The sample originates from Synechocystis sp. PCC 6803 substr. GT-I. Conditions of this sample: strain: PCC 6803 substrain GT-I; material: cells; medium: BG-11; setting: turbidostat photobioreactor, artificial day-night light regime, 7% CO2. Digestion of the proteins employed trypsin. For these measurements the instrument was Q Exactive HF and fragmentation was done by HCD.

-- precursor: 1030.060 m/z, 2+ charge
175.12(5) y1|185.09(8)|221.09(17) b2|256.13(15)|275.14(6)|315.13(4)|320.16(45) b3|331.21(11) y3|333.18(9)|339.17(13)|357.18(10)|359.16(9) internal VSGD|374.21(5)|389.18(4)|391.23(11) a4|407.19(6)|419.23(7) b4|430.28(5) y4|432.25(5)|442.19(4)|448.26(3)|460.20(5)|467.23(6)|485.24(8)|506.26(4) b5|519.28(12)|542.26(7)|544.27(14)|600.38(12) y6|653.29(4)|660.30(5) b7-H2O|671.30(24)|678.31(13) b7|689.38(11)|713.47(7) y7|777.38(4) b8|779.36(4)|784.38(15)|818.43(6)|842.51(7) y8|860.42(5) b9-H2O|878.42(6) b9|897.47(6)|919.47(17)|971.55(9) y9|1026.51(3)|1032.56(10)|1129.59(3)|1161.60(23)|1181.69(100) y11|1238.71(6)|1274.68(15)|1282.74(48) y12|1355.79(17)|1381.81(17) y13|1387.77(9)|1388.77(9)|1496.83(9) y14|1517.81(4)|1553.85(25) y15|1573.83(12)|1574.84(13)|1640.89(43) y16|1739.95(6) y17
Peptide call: YGVVSGDVTPIEEIGLVGVR [99%]
Modifications: none
Share of listed intensity explained: 55%
Bond coverage: 15 of 19
Neutral mass: 2058.105 Da
Peptide ends: one end was not made by the enzyme